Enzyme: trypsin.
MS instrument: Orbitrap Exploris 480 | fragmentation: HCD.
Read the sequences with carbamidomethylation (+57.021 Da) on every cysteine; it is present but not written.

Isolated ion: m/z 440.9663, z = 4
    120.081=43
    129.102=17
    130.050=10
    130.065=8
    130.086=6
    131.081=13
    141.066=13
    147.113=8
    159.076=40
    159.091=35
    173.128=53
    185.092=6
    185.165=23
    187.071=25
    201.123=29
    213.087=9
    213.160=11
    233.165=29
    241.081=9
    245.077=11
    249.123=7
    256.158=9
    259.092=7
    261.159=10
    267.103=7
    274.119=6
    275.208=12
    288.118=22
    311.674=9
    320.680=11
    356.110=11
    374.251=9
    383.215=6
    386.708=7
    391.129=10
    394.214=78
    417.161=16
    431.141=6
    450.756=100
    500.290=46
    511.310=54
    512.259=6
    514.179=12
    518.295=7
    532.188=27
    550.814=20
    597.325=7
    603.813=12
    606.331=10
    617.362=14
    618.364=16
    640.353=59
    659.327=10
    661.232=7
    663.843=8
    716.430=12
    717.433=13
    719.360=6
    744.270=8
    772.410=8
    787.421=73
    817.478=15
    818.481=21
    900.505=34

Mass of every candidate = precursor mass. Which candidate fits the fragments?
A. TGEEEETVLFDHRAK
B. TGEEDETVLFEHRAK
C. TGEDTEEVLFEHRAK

B

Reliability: confident
Matched peaks:
450.756 y7++
394.214 y6++
787.421 y6
640.353 y5
511.310 y4
500.290 y8++
120.081 imm. F
159.076 b2
900.505 y7
233.165 LF-CO internal
201.123 y2-NH3
532.188 b5
187.071 GE internal
185.165 VL-CO internal
288.118 b3
550.814 y9++
129.102 y1-H2O
417.161 b4
131.081 a2
141.066 b2-H2O
514.179 b5-H2O
245.077 ED internal
320.680 y5++
213.160 VL internal
606.331 y10-H2O++
261.159 LF internal
311.674 y5-H2O++
241.081 EE-H2O internal
256.158 y4++
374.251 y3
663.843 y11-H2O++
147.113 y1
744.270 b7-H2O
661.232 b6
259.092 EE internal
130.086 y1-NH3
431.141 GEED internal